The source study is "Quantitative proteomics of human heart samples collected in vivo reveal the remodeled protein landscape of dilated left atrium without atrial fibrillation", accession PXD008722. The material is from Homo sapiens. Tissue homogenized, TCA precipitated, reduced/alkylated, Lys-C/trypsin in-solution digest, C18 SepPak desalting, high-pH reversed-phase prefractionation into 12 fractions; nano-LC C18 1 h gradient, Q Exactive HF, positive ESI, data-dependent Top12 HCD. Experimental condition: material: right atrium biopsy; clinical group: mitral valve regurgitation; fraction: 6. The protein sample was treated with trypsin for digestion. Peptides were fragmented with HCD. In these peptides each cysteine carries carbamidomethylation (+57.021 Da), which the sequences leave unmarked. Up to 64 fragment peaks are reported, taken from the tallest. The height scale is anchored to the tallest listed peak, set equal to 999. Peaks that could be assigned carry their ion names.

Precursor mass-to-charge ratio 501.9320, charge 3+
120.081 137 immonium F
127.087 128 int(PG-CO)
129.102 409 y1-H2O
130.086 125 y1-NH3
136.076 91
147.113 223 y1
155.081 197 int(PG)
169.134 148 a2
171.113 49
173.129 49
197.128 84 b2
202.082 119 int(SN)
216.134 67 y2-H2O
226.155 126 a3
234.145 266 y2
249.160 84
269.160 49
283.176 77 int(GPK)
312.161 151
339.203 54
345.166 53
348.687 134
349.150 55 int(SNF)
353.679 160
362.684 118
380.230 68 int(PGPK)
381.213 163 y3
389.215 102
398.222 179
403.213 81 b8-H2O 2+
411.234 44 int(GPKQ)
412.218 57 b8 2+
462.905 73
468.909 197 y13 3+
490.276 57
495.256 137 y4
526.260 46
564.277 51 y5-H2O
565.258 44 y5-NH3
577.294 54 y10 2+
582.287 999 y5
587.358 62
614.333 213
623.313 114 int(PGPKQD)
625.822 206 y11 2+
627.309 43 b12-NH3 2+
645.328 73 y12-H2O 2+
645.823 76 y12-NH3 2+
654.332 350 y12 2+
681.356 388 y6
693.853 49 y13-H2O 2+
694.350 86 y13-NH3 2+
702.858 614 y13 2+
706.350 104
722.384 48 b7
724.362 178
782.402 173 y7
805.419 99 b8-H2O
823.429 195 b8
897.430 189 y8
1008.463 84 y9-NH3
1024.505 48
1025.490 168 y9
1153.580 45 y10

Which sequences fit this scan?
VPGPKQDTVSNFSK [99%]